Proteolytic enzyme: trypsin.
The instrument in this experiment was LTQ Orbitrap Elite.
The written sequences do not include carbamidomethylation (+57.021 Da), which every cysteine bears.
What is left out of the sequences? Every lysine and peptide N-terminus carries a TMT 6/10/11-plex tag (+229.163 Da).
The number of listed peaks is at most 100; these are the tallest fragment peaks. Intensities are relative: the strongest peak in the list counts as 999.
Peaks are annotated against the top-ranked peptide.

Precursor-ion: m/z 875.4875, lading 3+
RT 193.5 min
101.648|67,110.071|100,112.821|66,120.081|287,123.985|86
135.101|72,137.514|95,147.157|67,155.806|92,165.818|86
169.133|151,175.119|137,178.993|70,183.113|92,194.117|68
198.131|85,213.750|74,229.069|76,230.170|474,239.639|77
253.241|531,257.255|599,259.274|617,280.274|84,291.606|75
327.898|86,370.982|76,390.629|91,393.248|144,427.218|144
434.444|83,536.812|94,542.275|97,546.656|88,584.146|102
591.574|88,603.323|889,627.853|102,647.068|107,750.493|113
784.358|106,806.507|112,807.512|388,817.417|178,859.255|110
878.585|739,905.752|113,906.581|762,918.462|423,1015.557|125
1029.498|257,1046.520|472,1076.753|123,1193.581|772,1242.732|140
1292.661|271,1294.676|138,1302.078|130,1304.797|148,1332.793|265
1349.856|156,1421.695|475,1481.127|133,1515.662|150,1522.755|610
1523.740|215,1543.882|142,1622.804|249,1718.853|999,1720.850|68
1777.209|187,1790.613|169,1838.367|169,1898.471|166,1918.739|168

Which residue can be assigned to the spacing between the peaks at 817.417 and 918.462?
That is a gap of 101.045, so it matches threonine (T) (residue mass 101.048).

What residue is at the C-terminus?
Arginine (R).

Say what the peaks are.
- y1, 175.12
- y4, 603.32
- y6, 817.42
- y7, 918.46
- y8, 1046.52
- y9, 1193.58
- y10, 1292.66
- y11, 1421.70
- y12, 1522.76
- y14, 1718.85
- b2, 750.49
- b3, 807.51
- b4, 906.58
- b8, 1332.79
- y8-NH3, 1029.50
- a4, 878.59
- a8, 1304.80
- internal PVTE, 427.22
- Imm-F, 120.08
- intact tag, 230.17

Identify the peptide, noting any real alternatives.
1. KYGVPVTEVFQTVDLWER - 99%

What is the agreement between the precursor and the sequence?
By calculation the m/z is 875.4878, which means an error of -0.3 ppm.

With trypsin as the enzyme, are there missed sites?
Total missed: 1 (after K1).